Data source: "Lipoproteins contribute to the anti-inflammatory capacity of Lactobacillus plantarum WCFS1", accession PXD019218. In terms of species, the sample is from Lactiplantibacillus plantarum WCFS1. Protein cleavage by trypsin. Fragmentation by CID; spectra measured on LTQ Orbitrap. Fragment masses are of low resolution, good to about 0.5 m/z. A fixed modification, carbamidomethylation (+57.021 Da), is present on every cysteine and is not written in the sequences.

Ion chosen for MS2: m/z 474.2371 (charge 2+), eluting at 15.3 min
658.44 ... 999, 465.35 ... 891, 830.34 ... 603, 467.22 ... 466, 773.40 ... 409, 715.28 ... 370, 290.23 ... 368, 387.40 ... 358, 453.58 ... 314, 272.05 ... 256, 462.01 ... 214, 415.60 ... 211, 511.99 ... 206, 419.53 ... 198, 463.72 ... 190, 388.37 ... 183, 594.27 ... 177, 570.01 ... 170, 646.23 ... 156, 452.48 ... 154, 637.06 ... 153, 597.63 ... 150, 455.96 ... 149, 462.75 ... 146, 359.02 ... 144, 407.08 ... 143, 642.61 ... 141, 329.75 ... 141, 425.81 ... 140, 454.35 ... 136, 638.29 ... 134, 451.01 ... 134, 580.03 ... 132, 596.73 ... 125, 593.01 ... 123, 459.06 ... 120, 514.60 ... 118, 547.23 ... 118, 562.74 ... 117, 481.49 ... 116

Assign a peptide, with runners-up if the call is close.
SSDPTKVDV
Confidence in the match: very high

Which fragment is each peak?
y6 at 658.44, prec-H2O^2+ at 465.35, b8 at 830.34, y7 at 773.40, b7 at 715.28, b3 at 290.23, y7^2+ or b4 at 387.40, b3-H2O at 272.05, y6^2+ at 329.75

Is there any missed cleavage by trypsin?
The enzyme failed to cut after K6, giving a count of 1.